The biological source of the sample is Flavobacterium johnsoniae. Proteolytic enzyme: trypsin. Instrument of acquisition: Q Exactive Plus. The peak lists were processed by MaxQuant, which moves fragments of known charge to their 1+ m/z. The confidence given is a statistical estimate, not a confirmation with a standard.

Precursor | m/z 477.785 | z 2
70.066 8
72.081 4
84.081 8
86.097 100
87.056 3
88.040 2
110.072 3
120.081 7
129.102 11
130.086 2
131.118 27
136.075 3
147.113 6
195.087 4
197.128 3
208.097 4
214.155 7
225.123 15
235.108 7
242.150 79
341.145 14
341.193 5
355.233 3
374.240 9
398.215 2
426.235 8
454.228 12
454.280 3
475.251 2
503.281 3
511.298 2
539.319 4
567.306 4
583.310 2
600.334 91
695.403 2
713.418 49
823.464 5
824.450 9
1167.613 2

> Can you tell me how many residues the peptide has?
8 residues.

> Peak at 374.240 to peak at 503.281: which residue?
The residue matching the gap of 129.041 is glutamate (E), residue mass 129.043.

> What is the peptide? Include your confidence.
#1 LQIPENIK, 99%

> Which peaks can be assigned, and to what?
- 70.07: immonium P
- 84.08: immonium K-NH3
- 86.10: immonium L/I
- 87.06: immonium N
- 129.10: y1-H2O
- 130.09: y1-NH3
- 147.11: y1
- 214.16: a2
- 225.12: b2-NH3
- 242.15: b2
- 341.15: internal PEN
- 355.23: b3
- 374.24: y3
- 454.23: internal IPEN
- 503.28: y4
- 583.31: y5-NH3
- 600.33: y5
- 695.40: y6-H2O
- 713.42: y6
- 823.46: y7-H2O
- 824.45: y7-NH3

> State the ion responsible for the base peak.
The identity of the m/z 86.097 peak is immonium L/I: the immonium ion of leucine or isoleucine.

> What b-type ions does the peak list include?
b2 and b3.

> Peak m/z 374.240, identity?
That's y3 at m/z 374.240, in other words the last 3 residues (NIK), charge 1+.

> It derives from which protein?
Small ribosomal subunit protein uS4 (rpsD, A5FN16), residues 184 to 191.